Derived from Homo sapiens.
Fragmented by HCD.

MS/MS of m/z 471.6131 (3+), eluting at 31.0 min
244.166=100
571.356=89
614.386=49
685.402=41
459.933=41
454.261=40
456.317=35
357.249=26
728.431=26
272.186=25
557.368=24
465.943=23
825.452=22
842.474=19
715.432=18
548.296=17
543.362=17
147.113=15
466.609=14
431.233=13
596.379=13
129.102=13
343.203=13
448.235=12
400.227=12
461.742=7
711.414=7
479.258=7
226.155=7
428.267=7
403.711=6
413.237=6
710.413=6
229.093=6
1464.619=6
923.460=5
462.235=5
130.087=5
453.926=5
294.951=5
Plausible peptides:
1. LRTTVNNGTVLPK [confident, 99%]
Mods: none
Error: +1.9 ppm
Intensity explained: 67%
Stretches of unproven order: L1-V5
Explained peaks: y_1 = 147.113 | y_2 = 244.166 | y_3 = 357.249 | y_4 = 456.317 | y_5 = 557.368 | y_6 = 614.386 | y_7 = 728.431 | y_8 = 842.474 | b_5 = 571.356 | b_6 = 685.402 | b_6(2+) = 343.203 | b_7(2+) = 400.227 | b_9(2+) = 479.258 | y_1-H2O = 129.102 | y_1-NH3 = 130.087 | y_2-H2O = 226.155 | y_6-H2O = 596.379 | y_7-H2O = 710.413 | y_8-NH3 = 825.452 | a_5 = 543.362 | internal NN = 229.093